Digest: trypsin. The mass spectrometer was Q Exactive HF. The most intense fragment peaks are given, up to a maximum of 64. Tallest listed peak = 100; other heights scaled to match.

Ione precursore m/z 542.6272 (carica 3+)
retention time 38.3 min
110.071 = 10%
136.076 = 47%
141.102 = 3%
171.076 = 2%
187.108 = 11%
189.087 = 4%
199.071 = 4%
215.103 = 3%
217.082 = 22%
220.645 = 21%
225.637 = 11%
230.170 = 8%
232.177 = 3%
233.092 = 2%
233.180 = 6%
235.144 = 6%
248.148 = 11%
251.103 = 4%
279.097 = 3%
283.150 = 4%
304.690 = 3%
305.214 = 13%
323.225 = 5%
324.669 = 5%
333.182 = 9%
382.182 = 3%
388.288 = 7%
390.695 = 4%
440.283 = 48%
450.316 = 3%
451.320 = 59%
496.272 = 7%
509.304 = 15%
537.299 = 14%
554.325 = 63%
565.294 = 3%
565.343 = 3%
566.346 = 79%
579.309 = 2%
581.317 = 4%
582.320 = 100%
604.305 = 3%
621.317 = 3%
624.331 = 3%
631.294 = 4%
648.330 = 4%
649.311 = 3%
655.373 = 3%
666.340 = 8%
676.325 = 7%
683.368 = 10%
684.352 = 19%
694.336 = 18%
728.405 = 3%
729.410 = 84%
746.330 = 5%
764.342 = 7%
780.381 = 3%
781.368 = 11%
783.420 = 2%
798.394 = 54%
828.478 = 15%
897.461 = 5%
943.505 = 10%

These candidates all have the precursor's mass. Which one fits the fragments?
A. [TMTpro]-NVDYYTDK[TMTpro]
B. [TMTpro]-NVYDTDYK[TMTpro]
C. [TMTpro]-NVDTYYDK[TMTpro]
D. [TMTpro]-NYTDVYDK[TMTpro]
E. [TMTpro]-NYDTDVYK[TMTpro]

[TMTpro]-NYTDVYDK[TMTpro], listed as D. Matched b and y ion counts: 3 for A, 4 for B, 5 for C, 10 for D and 5 for E.

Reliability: near certain
Ions assigned:
136.076: imm Y
187.108: internal DV-CO
189.087: internal TD-CO
199.071: internal TD-H2O
215.103: internal DV
217.082: internal TD
251.103: internal YD-CO
279.097: internal YD
305.214: tag ion
451.320: y1
554.325: a2
565.294: b2-NH3
566.346: y2
582.320: b2
604.305: y7²⁺
655.373: a3
666.340: b3-NH3
683.368: b3
729.410: y3
780.381: b4-H2O
781.368: b4-NH3
798.394: b4
828.478: y4
897.461: b5
943.505: y5